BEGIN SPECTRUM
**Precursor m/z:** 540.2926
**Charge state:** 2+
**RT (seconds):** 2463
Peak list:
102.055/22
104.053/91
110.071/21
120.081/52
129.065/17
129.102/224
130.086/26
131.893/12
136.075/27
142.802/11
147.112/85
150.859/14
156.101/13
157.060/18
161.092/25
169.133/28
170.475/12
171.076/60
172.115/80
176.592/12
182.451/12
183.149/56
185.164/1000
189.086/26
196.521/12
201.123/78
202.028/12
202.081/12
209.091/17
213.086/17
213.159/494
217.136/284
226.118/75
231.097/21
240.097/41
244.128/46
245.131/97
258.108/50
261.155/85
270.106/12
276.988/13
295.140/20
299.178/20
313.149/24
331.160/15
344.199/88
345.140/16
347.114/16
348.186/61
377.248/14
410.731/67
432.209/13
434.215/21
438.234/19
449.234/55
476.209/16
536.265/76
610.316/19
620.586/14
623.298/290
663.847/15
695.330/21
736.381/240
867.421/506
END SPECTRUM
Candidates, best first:
* VIMISSTSNK [0.99]
Mods: none
Intensity explained: 81%
Taxon: Brugia malayi
Stretches of unproven order: V1-I2
Peak labels: 104.053: Imm-M; 129.102: y1-H2O; 130.086: y1-NH3; 147.112: y1; 161.092: internal-ST-CO; 171.076: internal-ST-H2O; 185.164: a2; 189.086: internal-ST; 201.123: internal-IS; 202.081: internal-SN; 213.159: b2; 217.136: internal-IM-CO; 244.128: y2-NH3; 245.131: internal-IM; 261.155: y2; 331.160: y3-NH3; 344.199: b3; 348.186: y3; 432.209: y4-NH3; 434.215: y8++; 449.234: y4; 536.265: y5; 623.298: y6; 736.381: y7; 867.421: y8

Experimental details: Organism(s): Brugia malayi. Sample details: material: whole worms; time: adult female; treatment: PNGase F deglycosylation in 18O water; extract: total tryptic peptides (no enrichment). Protease used: trypsin. Peptides were fragmented with HCD and the spectra were recorded on Q Exactive.